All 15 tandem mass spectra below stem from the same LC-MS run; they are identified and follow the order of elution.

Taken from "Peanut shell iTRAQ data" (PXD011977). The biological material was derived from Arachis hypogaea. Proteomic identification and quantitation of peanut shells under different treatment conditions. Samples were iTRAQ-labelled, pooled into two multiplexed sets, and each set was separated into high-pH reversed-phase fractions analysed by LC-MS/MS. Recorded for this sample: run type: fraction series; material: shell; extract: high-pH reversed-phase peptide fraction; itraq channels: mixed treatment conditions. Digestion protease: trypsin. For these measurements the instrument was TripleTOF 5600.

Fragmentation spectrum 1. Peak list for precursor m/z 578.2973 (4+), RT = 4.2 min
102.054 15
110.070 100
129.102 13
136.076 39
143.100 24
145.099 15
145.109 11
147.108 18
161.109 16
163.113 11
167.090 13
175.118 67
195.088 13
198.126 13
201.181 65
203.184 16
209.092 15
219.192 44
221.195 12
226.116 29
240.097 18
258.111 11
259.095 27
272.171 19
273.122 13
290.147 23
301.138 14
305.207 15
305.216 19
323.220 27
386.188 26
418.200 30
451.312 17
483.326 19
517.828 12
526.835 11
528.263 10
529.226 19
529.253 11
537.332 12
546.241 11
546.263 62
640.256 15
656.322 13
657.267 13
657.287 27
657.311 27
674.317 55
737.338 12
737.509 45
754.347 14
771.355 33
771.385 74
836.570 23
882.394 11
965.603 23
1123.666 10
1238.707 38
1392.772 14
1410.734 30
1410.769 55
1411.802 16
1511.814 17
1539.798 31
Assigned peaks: y1 +R at 175.118, y2 +D at 290.147, y3 +Q at 418.200, y4 +Q at 546.263, y5 +Q at 674.317, y6 +P at 771.385, y6 2+ at 386.188, b1 +(+304.21)-K(+304.21) at 737.509, b2 +V at 836.570, b3 +E at 965.603, b4 2+ +S at 526.835, b5 +A at 1123.666, b6 +D at 1238.707, b8 +GD at 1410.769, b9 +E at 1539.798, y2-NH3 at 273.122, y4-H2O at 528.263, y4-NH3 at 529.226, y5-H2O at 656.322, y5-NH3 at 657.287, y6-NH3 at 754.347, y7-H2O at 882.394, b4-H2O 2+ at 517.828, b8-H2O at 1392.772, a9 at 1511.814, internal PQ at 226.116, imm(E) at 102.054
Rank 1: (+304.21)-K(+304.21)VESADGDEPQQQDR (99%)
Precursor mass error: -4.7 ppm; Stretches of unproven order: G7-D8

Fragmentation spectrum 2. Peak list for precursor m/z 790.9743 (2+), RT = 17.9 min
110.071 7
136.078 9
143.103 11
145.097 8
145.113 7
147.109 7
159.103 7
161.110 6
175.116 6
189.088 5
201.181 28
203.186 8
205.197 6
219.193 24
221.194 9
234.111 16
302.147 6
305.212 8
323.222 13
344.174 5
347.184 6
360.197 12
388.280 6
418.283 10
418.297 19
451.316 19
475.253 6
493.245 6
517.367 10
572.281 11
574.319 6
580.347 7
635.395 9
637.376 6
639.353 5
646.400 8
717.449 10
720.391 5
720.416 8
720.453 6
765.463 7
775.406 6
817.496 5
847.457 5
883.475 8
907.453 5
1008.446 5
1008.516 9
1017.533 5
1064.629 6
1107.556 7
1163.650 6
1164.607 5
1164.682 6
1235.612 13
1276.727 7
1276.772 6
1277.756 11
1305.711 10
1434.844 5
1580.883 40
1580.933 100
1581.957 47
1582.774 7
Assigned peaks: y1 +K(+304.21) at 451.316, y2 +E at 580.347, y3 +G at 637.376, y8 at 1163.650, b1 +(+304.21)-I at 418.297, b2 +V at 517.367, b3 +E at 646.400, b4 +A at 717.449, precursor at 1580.933, tag ion at 305.212
Rank 1: (+304.21)-IVEAVQGEK(+304.21) (90%)
Precursor mass error: -3.4 ppm; Stretches of unproven order: V5-Q6

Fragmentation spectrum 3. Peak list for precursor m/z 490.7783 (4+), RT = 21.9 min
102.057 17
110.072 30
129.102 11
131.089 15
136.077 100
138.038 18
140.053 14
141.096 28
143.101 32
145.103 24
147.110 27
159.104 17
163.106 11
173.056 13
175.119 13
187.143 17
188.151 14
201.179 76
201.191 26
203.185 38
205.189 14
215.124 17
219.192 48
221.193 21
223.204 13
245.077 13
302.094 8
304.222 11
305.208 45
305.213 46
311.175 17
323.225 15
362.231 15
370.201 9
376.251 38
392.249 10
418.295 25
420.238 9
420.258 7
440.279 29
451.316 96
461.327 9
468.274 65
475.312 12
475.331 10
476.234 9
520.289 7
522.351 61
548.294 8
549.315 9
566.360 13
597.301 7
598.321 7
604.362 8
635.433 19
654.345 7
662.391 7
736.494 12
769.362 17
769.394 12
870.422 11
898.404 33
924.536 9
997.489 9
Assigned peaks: y1 +K(+304.21) at 451.316, y2 +A at 522.351, y3 +L at 635.433, y4 +T at 736.494, b1 +(+304.21)-Y at 468.274, b3 +EG at 654.345, b4 +D at 769.362, b5 +E at 898.404, b6 +V at 997.489, a1 at 440.279, imm(Y) at 136.077, tag ion at 305.213
Rank 1: (+304.21)-YEGDEVNLTLAK(+304.21) (99%)
Precursor mass error: +3.4 ppm; Stretches of unproven order: E2-G3, N7-L8

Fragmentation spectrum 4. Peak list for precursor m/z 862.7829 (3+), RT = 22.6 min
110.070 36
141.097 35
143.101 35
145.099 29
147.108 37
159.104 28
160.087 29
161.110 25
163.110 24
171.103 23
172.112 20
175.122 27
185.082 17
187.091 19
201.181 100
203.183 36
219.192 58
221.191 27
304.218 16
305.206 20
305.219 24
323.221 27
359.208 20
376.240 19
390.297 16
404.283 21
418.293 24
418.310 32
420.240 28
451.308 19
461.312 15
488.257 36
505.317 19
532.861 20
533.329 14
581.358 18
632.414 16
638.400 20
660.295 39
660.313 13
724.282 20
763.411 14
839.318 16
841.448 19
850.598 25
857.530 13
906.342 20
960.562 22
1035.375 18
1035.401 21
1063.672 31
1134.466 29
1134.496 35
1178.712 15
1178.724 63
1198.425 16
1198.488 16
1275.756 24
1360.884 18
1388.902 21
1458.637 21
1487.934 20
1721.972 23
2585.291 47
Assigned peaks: y6 at 724.282, y7 +D at 839.318, y10 +VEM at 1198.488, b1 +(+304.21)-I at 418.293, b2 +K(+304.21) at 850.598, b5 +VDN at 1178.724, b6 2+ +P at 638.400, b8 +IV at 1487.934, y6-CH4SO at 660.295, y9-CH4SO at 1035.401, y10-CH4SO at 1134.466, b5-NH3 2+ at 581.358, a1 at 390.297, precursor-CH4SO 3+ at 841.448
Rank 1: (+304.21)-IK(+304.21)VDNPIVEMDGDEM(+15.99)TR (90%)
Precursor mass error: -0.8 ppm; Stretches of unproven order: V3-N5, E9-M10, G12-R17

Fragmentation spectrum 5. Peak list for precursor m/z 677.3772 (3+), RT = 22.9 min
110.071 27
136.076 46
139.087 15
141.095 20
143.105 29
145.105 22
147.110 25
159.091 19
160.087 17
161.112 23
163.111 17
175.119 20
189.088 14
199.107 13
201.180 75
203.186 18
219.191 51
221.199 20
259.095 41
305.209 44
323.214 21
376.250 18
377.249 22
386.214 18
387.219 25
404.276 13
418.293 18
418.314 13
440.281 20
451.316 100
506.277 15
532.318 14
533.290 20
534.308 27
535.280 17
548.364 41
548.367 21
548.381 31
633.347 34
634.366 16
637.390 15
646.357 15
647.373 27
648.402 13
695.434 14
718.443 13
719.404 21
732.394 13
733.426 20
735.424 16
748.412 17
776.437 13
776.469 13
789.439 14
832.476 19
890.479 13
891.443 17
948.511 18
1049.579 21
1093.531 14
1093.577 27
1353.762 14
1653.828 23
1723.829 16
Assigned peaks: y1 +K(+304.21) at 451.316, y2 +P at 548.367, y3 +F at 695.434, b2 +(+304.21)-TQ at 534.308, b4 +IE at 776.437, b7 +STE at 1093.577, y6-NH3 at 1049.579, tag ion at 305.209
Rank 1: (+304.21)-TQIESTEIEFPK(+304.21) (99%)
Precursor mass error: -4.7 ppm; Stretches of unproven order: T1-Q2, I3-E4, S5-E7, I8-E9

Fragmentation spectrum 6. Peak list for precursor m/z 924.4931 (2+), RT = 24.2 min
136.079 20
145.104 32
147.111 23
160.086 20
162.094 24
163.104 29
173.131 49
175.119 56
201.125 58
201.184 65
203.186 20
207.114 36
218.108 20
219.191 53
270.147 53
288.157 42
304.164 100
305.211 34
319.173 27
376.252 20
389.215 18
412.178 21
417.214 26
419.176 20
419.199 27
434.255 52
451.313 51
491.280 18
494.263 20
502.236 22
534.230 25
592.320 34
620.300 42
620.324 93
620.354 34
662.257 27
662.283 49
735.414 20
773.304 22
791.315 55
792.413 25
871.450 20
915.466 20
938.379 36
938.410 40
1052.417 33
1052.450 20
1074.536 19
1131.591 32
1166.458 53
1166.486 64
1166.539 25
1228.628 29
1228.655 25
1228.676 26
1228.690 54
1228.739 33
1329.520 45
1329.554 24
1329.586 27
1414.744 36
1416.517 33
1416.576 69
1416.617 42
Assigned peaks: y1 +R at 175.119, y4 +FAT at 494.263, y6 +IQ at 735.414, y11 at 1228.676, y13 +GE at 1414.744, b1 +(+304.21)-E at 434.255, b2 +G at 491.280, b3 +E at 620.324, a3 at 592.320, tag ion at 305.211
Rank 1: (+304.21)-EGEPPIEGIQFATR (90%)
Precursor mass error: -0.8 ppm; Stretches of unproven order: P4-G8, I9-Q10, F11-T13

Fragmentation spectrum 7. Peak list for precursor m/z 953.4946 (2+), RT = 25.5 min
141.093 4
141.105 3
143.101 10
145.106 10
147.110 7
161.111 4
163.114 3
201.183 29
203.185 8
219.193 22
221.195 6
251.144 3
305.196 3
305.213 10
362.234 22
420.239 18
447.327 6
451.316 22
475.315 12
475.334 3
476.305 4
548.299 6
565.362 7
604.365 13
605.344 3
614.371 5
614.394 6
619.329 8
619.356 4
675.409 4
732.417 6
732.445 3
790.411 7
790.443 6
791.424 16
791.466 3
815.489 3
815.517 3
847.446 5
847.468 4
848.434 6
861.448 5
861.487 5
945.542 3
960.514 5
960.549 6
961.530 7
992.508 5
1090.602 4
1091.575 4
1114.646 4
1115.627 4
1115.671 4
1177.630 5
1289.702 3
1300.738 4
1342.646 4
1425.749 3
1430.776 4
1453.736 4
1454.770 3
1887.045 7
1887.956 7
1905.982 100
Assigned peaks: y1 +K(+304.21) at 451.316, y2 +N at 565.362, b1 +(+304.21)-D at 420.239, b2 +Q at 548.299, b3 +A at 619.329, b4 +L at 732.417, b5 +E at 861.448, b6 +M at 992.508, precursor at 1905.982, tag ion at 305.213
Rank 1: (+304.21)-DQALEMFSDNK(+304.21) (90%)
Precursor mass error: -0.9 ppm; Stretches of unproven order: F7-D9

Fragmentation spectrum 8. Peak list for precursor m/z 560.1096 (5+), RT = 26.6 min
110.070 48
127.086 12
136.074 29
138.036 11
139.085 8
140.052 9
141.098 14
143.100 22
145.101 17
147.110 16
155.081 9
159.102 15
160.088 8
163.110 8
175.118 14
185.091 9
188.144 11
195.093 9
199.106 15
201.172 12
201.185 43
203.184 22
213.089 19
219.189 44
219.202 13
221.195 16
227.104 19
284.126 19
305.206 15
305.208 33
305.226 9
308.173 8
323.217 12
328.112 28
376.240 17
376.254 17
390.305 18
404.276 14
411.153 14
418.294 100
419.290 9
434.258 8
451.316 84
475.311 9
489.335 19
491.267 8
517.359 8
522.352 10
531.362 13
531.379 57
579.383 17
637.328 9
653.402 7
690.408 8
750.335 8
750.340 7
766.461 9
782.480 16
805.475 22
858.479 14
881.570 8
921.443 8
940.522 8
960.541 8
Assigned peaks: y1 +K(+304.21) at 451.316, y2 +A at 522.352, y3 +G at 579.383, y5 +PE at 805.475, b1 +(+304.21)-I at 418.294, b2 +L at 531.379, b5 +PDD at 858.479, y4-H2O at 690.408, a1 at 390.305, internal PDD at 328.112, imm(H) at 110.070
Rank 1: (+304.21)-ILPDDTLGPETEVHGLPEGAK(+304.21) (90%)
Precursor mass error: -1.8 ppm; Stretches of unproven order: P3-D5, T6-L16, P17-E18

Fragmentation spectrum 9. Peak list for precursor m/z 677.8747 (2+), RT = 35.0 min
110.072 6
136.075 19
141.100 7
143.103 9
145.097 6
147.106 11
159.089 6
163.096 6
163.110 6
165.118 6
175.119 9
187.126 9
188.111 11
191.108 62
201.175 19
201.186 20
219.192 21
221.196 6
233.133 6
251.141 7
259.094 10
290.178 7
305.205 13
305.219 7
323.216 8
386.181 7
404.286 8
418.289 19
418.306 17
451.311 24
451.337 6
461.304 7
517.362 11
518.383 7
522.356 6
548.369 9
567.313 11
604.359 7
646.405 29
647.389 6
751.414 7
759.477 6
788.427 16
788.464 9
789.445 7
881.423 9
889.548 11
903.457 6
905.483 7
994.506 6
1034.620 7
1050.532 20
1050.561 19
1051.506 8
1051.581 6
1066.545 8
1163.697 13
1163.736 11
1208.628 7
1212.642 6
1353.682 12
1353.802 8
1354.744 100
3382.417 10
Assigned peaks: y1 +R at 175.119, y8 at 903.457, b2 +(+304.21)-FD at 567.313, precursor at 1354.744
Rank 1: (+304.21)-FDLAMQLGR (90%)
Precursor mass error: -2.4 ppm; Stretches of unproven order: L3-G8

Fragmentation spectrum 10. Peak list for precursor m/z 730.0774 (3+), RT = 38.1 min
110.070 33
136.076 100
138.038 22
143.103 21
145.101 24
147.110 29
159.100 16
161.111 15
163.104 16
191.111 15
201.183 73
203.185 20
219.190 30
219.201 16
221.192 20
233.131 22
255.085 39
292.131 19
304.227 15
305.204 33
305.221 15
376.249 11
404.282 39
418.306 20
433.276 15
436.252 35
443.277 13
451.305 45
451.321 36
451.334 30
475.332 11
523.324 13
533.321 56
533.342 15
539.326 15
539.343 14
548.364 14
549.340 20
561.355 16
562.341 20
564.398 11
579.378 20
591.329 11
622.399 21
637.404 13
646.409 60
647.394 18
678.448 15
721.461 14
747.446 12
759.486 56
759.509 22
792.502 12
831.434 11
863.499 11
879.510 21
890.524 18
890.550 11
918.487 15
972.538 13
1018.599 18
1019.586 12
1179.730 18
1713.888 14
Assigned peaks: y1 +K(+304.21) at 451.321, y2 +Q at 579.378, y3 +V at 678.448, y4 +N at 792.502, y5 +S at 879.510, b1 +(+304.21)-V at 404.282, b2 +E at 533.321, b3 +L at 646.409, b4 +L at 759.486, b5 +M at 890.524, b6 +Q at 1018.599, y2-NH3 at 562.341, imm(Y) at 136.076
Rank 1: (+304.21)-VELLMQYQSNVQK(+304.21) (99%)
Precursor mass error: -3.6 ppm; Stretches of unproven order: Y7-Q8

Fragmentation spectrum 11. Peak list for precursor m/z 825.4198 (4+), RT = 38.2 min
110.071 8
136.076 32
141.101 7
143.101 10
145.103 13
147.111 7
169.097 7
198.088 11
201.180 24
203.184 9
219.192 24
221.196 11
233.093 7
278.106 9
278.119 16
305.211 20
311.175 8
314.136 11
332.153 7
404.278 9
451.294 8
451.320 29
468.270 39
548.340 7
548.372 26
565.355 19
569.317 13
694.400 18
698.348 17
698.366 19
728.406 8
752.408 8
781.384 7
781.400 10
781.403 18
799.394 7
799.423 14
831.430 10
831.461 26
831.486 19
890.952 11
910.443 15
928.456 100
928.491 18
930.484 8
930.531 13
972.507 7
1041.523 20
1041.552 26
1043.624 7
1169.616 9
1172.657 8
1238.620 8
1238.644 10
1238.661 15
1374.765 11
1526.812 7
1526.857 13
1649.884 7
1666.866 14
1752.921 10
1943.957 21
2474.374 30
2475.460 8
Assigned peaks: y1 +K(+304.21) at 451.320, y2 +N at 565.355, y3 +E at 694.400, y4 +H at 831.461, y5 +V at 930.531, y6 +L at 1043.624, y7 +E at 1172.657, y9 +TT at 1374.765, y10 2+ +E at 752.408, y11 +Y at 1666.866, y12 2+ +N at 890.952, y13 +Y at 1943.957, b1 +(+304.21)-Y at 468.270, b2 +T at 569.317, b3 +E at 698.366, b4 +T at 799.423, b5 +E at 928.456, b6 +I at 1041.552, b7 +Q at 1169.616, y2-NH3 at 548.340, b4-H2O at 781.403, b5-H2O at 910.443, b8-H2O at 1238.620, imm(H) at 110.071, imm(Y) at 136.076, tag ion at 305.211
Rank 1: (+304.21)-YTETEIQSVYNYETTELVHENK(+304.21) (99%)
Precursor mass error: -0.0 ppm; Stretches of unproven order: S8-V9

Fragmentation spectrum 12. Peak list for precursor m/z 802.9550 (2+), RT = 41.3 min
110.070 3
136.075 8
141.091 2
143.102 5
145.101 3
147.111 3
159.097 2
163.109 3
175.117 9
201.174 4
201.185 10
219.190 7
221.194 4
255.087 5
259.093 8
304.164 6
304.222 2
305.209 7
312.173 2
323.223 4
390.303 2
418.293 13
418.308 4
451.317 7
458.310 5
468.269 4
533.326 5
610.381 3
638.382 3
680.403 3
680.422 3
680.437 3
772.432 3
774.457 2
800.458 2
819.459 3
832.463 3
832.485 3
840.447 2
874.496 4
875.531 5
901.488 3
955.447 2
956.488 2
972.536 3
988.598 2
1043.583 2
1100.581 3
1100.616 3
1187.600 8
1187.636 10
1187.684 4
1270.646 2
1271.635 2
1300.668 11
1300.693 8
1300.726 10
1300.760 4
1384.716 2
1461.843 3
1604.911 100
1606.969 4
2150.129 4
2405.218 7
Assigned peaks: y1 +R at 175.117, y4 +AIV at 458.310, y8 at 901.488, y9 +A at 972.536, y10 +A at 1043.583, y11 +G at 1100.581, y12 +S at 1187.600, b1 +(+304.21)-L at 418.293, b7 at 832.485, a1 at 390.303, precursor at 1604.911
Rank 1: (+304.21)-LSGAAGAWEAIVR (90%)
Precursor mass error: -2.1 ppm; Stretches of unproven order: G6-A7, W8-E9, A10-V12

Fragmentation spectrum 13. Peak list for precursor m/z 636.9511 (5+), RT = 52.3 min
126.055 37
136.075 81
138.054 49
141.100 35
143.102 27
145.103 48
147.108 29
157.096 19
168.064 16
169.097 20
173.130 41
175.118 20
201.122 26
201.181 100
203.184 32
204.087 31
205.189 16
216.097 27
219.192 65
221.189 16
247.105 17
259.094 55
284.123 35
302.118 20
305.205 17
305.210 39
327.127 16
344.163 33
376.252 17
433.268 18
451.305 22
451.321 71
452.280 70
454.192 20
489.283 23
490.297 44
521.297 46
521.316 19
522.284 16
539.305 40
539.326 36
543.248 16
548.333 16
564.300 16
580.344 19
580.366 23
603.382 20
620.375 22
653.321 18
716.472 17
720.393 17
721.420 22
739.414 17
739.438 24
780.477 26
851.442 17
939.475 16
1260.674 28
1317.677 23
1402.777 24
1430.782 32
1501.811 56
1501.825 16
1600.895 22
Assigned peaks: y1 +K(+304.21) at 451.321, y2 +E at 580.366, y4 +SL at 780.477, b1 +(+304.21)-F at 452.280, b2 +S at 539.305, b4 +VT at 739.438, b2-H2O at 521.297, b3-H2O at 620.375, b4-H2O at 721.420, b6-H2O at 939.475, imm(Y) at 136.075
Rank 1: (+304.21)-FSVTMSISQYIDK(+304.21)YESLEK(+304.21) (90%)
Precursor mass error: -0.0 ppm; Stretches of unproven order: V3-T4, M5-E15, S16-L17

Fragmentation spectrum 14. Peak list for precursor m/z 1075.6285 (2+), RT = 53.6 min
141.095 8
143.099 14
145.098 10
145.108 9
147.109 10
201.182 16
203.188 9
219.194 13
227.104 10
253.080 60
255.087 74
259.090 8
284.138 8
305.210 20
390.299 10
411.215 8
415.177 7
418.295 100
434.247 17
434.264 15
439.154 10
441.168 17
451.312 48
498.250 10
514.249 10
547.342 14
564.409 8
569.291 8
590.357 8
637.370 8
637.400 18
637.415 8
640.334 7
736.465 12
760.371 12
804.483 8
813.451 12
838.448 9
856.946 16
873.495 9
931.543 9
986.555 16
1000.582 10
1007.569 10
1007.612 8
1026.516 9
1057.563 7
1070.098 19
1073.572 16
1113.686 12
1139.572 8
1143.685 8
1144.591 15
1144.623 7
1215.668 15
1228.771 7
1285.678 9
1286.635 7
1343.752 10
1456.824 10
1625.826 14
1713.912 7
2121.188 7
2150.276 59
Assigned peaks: y1 +K(+304.21) at 451.312, y2 +I at 564.409, y6 at 1007.569, b1 +(+304.21)-I at 418.295, b5 at 931.543, b7 +IV at 1143.685, y4-NH3 at 804.483, a1 at 390.299, internal PWM at 415.177, internal PWMV at 514.249, tag ion at 305.210
Rank 1: (+304.21)-IPWMVIVGEQEIK(+304.21) (90%)
Precursor mass error: -0.3 ppm; Stretches of unproven order: P2-V5, I6-V7, G8-E11

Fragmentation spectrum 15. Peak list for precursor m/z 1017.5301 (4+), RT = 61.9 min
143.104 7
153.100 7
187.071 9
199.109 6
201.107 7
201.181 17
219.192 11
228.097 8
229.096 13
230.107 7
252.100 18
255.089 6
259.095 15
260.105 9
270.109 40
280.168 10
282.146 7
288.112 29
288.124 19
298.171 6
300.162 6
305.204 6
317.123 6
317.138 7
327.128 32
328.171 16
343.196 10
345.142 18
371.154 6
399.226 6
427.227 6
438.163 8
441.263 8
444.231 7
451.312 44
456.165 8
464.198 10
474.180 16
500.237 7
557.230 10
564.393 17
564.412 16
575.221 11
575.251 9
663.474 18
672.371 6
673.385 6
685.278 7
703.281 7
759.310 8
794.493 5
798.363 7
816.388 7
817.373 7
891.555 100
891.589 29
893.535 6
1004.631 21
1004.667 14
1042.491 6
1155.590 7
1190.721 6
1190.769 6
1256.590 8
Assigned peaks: y1 +K(+304.21) at 451.312, y2 +L at 564.393, y3 +V at 663.474, y4 +M at 794.493, y5 +P at 891.555, y6 +L at 1004.631, y8 +SV at 1190.769, b2 +(+42.01)-GS at 187.071, b3 +T at 288.124, b4 +G at 345.142, b5 +E at 474.180, b6 +T at 575.221, b7 +Q at 703.281, b8 +I at 816.388, b3-H2O at 270.109, b4-H2O at 327.128, b5-H2O at 456.165, b6-H2O at 557.230, b7-H2O at 685.278, b8-H2O at 798.363, internal MQ at 260.105, internal TQI at 343.196
Rank 1: (+42.01)-GSTGETQITPTVVSDEEANLFGMQLASASVLPMVLK(+304.21) (90%)
Precursor mass error: +2.8 ppm; Stretches of unproven order: G1-S2, T9-A28, S29-V30